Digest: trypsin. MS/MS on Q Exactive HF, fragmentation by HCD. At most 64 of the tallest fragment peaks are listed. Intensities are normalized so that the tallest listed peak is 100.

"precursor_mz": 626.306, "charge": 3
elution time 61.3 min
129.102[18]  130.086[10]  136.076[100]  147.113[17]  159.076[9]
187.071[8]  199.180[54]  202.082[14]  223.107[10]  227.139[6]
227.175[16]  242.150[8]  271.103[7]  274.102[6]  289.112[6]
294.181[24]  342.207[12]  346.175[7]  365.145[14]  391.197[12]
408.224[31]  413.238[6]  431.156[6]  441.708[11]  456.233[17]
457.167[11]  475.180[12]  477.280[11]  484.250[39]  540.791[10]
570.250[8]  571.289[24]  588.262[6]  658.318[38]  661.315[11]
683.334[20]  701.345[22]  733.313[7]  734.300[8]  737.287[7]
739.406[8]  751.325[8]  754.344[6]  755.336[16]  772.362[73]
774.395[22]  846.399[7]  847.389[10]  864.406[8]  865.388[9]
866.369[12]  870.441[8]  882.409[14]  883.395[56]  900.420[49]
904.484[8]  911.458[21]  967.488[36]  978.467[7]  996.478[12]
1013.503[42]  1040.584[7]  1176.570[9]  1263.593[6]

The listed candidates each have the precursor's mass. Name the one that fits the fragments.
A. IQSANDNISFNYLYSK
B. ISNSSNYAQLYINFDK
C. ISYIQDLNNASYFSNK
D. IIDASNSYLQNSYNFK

It is D, IIDASNSYLQNSYNFK.

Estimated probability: 0.99
Fragment assignments: [(129.10, "y1-H2O"), (130.09, "y1-NH3"), (136.08, "imm Y"), (147.11, "y1"), (159.08, "internal-AS"), (187.07, "internal-DA"), (199.18, "a2"), (202.08, "internal-SN"), (227.18, "b2"), (242.15, "internal-LQ"), (271.10, "internal-SNS-H2O"), (274.10, "internal-DAS"), (289.11, "internal-SNS"), (294.18, "y2"), (365.15, "internal-NSY"), (391.20, "y3-NH3"), (408.22, "y3"), (413.24, "b4"), (441.71, "y7-H2O²⁺"), (571.29, "y4"), (658.32, "y5"), (683.33, "b7-H2O"), (701.35, "b7"), (754.34, "y6-H2O"), (755.34, "y6-NH3"), (772.36, "y6"), (846.40, "b8-H2O"), (847.39, "b8-NH3"), (864.41, "b8"), (882.41, "y15²⁺"), (883.40, "y7-NH3"), (900.42, "y7"), (996.48, "y8-NH3"), (1013.50, "y8"), (1176.57, "y9"), (1263.59, "y10")]